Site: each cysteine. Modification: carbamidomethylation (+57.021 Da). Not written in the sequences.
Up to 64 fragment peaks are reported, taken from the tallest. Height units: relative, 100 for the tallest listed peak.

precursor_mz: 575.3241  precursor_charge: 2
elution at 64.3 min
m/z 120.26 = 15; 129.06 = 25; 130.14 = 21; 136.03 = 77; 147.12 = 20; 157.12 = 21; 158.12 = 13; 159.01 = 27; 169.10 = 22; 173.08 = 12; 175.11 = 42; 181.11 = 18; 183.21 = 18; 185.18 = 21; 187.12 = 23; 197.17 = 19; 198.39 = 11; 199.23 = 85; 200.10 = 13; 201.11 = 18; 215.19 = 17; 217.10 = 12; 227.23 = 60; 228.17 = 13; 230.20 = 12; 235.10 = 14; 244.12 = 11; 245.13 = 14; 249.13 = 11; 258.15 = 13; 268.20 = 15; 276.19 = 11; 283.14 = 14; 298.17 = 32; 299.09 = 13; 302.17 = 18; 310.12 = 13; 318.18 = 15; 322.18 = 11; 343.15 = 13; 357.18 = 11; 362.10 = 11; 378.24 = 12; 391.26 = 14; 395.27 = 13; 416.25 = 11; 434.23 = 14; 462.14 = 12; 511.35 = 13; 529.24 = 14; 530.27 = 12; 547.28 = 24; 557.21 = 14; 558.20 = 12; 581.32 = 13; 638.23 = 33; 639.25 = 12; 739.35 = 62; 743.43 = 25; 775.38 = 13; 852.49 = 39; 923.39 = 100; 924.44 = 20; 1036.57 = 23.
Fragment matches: y1 +R 175.11 | y3 +GY 395.27 | y4 +W 581.32 | y5 +G 638.23 | y6 +T 739.35 | y7 +L 852.49 | y8 +A 923.39 | y9 +L 1036.57 | b2 +IL 227.23 | b3 +A 298.17 | y1-H2O 157.12 | a2 199.23 | Y immonium 136.03 | W immonium 159.01 | y5 isotope 639.25 | y8 isotope 924.44
Proposed peptide: ILALTGWGYR [0.99]
Calculated mass: 1148.6342 Da
Matched intensity: 48%
Taxon: Homo sapiens
Residues whose order the peaks leave open: G8-Y9

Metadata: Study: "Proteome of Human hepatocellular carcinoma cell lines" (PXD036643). Sampled organism(s): Homo sapiens. Sample details: run type: fraction series; strain: HCCLM3; material: cultured cells; health: hepatocellular carcinoma; medium: DMEM with 10% fetal bovine serum; extract: whole-cell lysate tryptic peptides, high-pH reversed-phase fractionated; fraction: 1. Proteins were proteolysed with trypsin. Instrument used: Q Exactive HF. Fragmentation used: HCD. MS2 resolution: low (0.5 m/z tolerance).